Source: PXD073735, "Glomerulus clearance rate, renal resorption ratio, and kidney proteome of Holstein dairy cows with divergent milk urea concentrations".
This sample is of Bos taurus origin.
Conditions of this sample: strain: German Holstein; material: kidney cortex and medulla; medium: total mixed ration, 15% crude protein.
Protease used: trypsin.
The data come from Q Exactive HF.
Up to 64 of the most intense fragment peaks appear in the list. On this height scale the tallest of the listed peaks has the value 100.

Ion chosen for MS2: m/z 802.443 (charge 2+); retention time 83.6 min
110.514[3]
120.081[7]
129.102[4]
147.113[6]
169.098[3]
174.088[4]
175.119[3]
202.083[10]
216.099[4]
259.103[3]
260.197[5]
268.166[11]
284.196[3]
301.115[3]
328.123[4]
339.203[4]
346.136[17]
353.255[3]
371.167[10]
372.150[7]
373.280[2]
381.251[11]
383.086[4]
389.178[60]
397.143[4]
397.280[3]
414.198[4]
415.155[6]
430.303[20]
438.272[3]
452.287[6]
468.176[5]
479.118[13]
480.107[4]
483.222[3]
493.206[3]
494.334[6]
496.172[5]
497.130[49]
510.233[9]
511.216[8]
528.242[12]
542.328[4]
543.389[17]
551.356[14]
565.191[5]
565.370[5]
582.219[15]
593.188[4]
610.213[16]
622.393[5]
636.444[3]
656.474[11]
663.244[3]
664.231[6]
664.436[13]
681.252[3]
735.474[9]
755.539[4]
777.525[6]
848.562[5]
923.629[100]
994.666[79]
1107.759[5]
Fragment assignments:
129.10 → y1-H2O
147.11 → y1
169.10 → internal AP
174.09 → a2
202.08 → b2
259.10 → b3
260.20 → y2
268.17 → internal PAV
284.20 → internal AVI
328.12 → b4-H2O
339.20 → internal APAV
346.14 → b4
373.28 → y3
381.25 → internal PAVI
383.09 → internal SGSC(+47.98)
397.28 → internal AVII
430.30 → y4
479.12 → b5-H2O
480.11 → b5-NH3
494.33 → internal PAVII
497.13 → b5
543.39 → y5
551.36 → internal PAVIIG
582.22 → a6
593.19 → b6-NH3
610.21 → b6
656.47 → y6
663.24 → b7-H2O
664.23 → b7-NH3
681.25 → b7
755.54 → y7
923.63 → y9
994.67 → y10
1107.76 → y11
Likeliest peptide: NSGSC(+47.98)LAPAVIIGLLK
P(correct): 90%
Other contenders: none
Modifications: trioxidation on C5; Molecular formula: C69H122N18O23S; Monoisotopic mass: 1602.8651 Da; Share of listed intensity explained: 68%; Bond coverage: 13 of 15; From protein: D-3-phosphoglycerate dehydrogenase (PHGDH, Q5EAD2); Measured neutral mass: 1602.871 Da; Order taken from the database: N1-S2, P8-A9